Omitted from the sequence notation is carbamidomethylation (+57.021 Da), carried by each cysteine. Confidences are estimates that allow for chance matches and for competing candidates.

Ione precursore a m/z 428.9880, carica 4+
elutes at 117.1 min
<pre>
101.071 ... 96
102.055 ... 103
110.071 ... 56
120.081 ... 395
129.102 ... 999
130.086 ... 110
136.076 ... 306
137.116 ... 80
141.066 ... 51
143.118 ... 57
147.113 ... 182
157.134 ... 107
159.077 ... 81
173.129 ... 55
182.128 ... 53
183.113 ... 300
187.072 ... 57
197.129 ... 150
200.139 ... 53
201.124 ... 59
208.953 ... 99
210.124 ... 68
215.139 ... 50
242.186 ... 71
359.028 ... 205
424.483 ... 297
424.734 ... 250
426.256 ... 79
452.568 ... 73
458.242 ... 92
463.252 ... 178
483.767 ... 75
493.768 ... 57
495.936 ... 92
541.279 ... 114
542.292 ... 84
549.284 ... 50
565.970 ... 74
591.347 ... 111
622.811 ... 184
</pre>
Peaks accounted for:
- y(1) +K, 147.113
- y(4) +STQ, 463.252
- y(5) +K, 591.347
- y(7)^2 +FL, 426.256
- y(8)^2 +D, 483.767
- y(9)^2 +D, 541.279
- y(10)^2 +Y, 622.811
- y(11)^3 +K, 458.242
- y(12)^3 +L, 495.936
- y(1)-H2O, 129.102
- y(1)-NH3, 130.086
- b(2)-H2O, 210.124
- a(1), 101.071
- a(2), 200.139
- precursor-H2O^4, 424.483
- precursor-NH3^4, 424.734
- int LK, 242.186
- imm(F), 120.081
- imm(Y), 136.076
Proposed sequence: QVLKYDDFLKSTQK
Match confidence: 99%
Next best: none found
Precursor mass error: +4.9 ppm
Share of listed intensity explained: 66%
Backbone bonds with an ion: 9 of 13
Residues whose order the peaks leave open: Q1-V2, F8-L9, S11-Q13

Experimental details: The sample was taken from Homo sapiens. Sample details: material: breast tumour tissue (FFPE) spiked with super-SILAC mix. The enzyme used for digestion was trypsin. The peptide ions were fragmented by HCD.